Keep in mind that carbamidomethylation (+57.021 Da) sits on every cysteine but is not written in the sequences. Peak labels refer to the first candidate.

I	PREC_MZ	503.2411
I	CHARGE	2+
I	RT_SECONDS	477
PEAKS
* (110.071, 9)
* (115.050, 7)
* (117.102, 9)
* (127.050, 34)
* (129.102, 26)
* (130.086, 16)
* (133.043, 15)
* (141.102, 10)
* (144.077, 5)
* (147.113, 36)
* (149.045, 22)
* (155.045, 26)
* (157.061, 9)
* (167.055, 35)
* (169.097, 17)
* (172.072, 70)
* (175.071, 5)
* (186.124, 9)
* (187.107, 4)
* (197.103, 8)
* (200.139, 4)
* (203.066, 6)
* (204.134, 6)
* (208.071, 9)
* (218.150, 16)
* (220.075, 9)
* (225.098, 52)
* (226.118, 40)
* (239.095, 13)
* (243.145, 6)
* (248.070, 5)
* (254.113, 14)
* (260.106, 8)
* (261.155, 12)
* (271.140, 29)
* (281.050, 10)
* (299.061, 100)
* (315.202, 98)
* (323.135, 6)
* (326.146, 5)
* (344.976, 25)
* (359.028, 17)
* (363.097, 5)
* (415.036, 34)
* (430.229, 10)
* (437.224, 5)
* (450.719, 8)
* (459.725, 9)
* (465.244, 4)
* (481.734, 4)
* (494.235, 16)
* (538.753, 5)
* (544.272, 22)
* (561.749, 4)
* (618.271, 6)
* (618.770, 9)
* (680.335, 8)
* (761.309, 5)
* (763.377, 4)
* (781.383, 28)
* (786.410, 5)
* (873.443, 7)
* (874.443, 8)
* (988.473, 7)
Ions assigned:
- 110.071: immonium H
- 129.102: y1-H2O
- 130.086: y1-NH3
- 147.113: y1
- 186.124: y2-H2O
- 187.107: y2-NH3
- 197.103: a2
- 204.134: y2
- 225.098: b2
- 243.145: y3-H2O
- 261.155: y3
- 326.146: b3
- 450.719: y9-H2O 2+
- 459.725: y9 2+
- 465.244: y5
- 494.235: parent-H2O 2+
- 680.335: y7
- 763.377: y8-H2O
- 781.383: y8
Match: SHTNTGFGGK (near certain, 99%)
Molecular formula: C42H64N14O15 | Monoisotopic mass: 1004.4676 Da | Share of listed intensity explained: 25% | Bonds covered: 7 of 9 | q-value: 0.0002

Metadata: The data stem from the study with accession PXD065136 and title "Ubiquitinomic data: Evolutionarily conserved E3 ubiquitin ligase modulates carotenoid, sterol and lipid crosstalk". The sample was taken from Phaffia rhodozyma. The study asks how the E3 ubiquitin ligase PTR1 regulates carotenoid, sterol and lipid metabolism in the astaxanthin-producing yeast Xanthophyllomyces dendrorhous. Ubiquitinated peptides from wild-type strain CBS 6938 cells were compared with those from a PTR1-disrupted mutant. Sample conditions: strain: CBS 6938; material: cells; time: 12 h culture; extract: K-ε-GG ubiquitin remnant peptide enrichment. Enzyme: trypsin. The fragmentation method was HCD, and the measurements were made on Q Exactive HF-X.